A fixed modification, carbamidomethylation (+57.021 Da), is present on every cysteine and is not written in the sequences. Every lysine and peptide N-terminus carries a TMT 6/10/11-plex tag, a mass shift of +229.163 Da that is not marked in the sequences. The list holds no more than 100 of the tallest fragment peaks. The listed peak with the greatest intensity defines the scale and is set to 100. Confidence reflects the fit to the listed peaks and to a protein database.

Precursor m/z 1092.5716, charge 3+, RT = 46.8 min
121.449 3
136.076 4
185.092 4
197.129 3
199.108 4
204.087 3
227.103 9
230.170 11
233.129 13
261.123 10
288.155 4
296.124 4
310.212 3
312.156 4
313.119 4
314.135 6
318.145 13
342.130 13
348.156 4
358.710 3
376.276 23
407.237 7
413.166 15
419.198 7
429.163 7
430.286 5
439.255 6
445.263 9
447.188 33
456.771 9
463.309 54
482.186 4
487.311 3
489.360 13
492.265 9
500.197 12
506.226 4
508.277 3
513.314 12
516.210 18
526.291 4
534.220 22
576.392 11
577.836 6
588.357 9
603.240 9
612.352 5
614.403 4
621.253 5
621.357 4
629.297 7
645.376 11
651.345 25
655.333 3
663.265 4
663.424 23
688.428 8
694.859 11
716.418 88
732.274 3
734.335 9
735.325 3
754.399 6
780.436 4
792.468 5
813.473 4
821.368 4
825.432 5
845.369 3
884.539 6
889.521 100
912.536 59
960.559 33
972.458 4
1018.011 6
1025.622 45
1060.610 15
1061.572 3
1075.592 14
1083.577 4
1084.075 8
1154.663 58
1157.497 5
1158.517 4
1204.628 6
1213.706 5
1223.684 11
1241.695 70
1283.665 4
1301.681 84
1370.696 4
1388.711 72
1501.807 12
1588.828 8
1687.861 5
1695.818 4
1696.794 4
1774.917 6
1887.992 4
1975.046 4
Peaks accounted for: 889.521: y6 | 716.418: b6 | 1301.681: y10 | 1388.711: y11 | 1241.695: b11 | 912.536: b8 | 1154.663: b10 | 463.309: y2 | 1025.622: b9 | 447.188: PYGE internal | 960.559: y7 | 651.345: y10++ | 376.276: y1 | 663.424: y4 | 534.220: PYGES internal | 413.166: PEDA internal | 1075.592: y8 | 342.130: PED internal | 233.129: PY-CO internal | 318.145: PYG internal | 1501.807: b13 | 694.859: y11++ | 576.392: y3 | 1223.684: b11-H2O | 645.376: b5 | 230.170: whole tag | 261.123: PY internal | 588.357: b4 | 445.263: y6++ | 227.103: PE internal | 1588.828: y13 | 429.163: SPED internal | 439.255: PVIE internal | 884.539: a8 | 314.135: ESP internal | 1204.628: y9 | 1018.011: y17++ | 1774.917: b16 | 792.468: y5 | 430.286: b2 | 1213.706: a11 | 296.124: ESP-H2O internal | 348.156: SPY internal | 526.291: PVIES internal | 1887.992: b17 | 136.076: Y immonium | 199.108: PE-CO internal | 1370.696: y11-H2O | 185.092: SP internal | 813.473: b7 | 288.155: SIS internal | 1283.665: y10-H2O | 487.311: b3 | 310.212: PVI internal | 197.129: PV internal
Proposed peptide: SLGTGAPVIESPYGESISPEDAPESISK (very strong, 99%)
Modifications: only the fixed ones
Elemental formula: C138[13C]8H233N31[15N]2O51
Calculated monoisotopic mass: 3274.6862 Da
Precursor error: +2.1 ppm
Bonds covered: 24 of 27

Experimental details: The material is from Rattus norvegicus. Recorded for this sample: material: adenohypophysis; multiplexed conditions: negative control and GnRH (gonadorelin) treated. The protein sample was treated with trypsin for digestion. Tandem mass spectra were obtained on Q Exactive HF by means of HCD fragmentation.